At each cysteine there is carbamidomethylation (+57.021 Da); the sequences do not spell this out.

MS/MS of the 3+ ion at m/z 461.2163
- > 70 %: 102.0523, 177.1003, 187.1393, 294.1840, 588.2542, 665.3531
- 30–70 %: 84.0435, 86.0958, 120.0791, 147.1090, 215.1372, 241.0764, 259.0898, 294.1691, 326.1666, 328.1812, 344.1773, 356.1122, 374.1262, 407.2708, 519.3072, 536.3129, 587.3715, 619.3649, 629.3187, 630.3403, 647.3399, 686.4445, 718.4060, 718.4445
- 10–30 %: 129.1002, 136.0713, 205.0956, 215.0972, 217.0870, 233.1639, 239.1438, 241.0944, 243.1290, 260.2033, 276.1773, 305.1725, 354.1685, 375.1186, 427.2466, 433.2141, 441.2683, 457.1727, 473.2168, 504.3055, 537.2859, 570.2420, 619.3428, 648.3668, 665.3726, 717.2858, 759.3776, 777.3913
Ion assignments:
294.1840 y2 +FK
407.2708 y3 +L
536.3129 y4 +E
665.3531 y5 +E
215.1372 b2 +TL
344.1773 b3 +E
473.2168 b4 +E
588.2542 b5 +D
717.2858 b6 +E
647.3399 y5-H2O
326.1666 b3-H2O
570.2420 b5-H2O
84.0435 immonium E-H2O
86.0958 immonium L/I
120.0791 immonium F
Matches:
1) TLEEDEEELFK (confident, 99%)
Mods: none
Elemental formula: C60H92N12O25
Calculated monoisotopic mass: 1380.6297 Da
Error: -1.9 ppm
Cleavages seen: 8 of 10
Protein match: Ran-specific GTPase-activating protein (RANBP1, P43487)
Species: Homo sapiens
Observed mass: 1380.627 Da

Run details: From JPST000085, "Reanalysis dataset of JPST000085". The sample was sourced from Homo sapiens. Deep single-shot proteome profiling of a human induced pluripotent stem cell line using a two-meter monolithic silica C18 capillary column without prefractionation. There are no experimental groups; runs appear to be repeated analyses of three samples. Experimental condition: strain: 585A1 induced pluripotent stem cell line; material: cells. The peptides result from digestion with trypsin. Run on TripleTOF 5600.